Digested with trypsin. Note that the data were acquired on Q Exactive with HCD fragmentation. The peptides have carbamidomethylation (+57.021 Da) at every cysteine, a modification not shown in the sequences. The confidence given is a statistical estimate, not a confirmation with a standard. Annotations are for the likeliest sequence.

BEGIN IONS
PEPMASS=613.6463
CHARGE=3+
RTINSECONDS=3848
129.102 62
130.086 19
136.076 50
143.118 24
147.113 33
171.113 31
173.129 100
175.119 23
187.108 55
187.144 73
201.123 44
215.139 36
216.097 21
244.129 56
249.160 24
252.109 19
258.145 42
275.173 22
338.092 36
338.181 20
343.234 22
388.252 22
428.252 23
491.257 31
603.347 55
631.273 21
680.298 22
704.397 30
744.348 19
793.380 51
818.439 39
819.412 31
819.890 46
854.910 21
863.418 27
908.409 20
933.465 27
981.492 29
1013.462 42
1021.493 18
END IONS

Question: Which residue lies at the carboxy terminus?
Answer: Lysine (K).

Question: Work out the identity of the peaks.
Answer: 129.102 is y1-H2O | 603.347 is y5 | 793.380 is b7 | 258.145 is y2-NH3 | 818.439 is y7 | 147.113 is y1 | 171.113 is b2 | 704.397 is y6 | 863.418 is y15^2 | 933.465 is y8 | 143.118 is a2 | 388.252 is y3 | 275.173 is y2 | 854.910 is y15-NH3^2 | 130.086 is y1-NH3 | 1021.493 is b9

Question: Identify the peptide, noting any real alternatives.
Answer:
1. LGLDHEQLDNTSQLQK (secure, 99%)

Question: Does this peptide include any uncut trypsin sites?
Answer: It has none.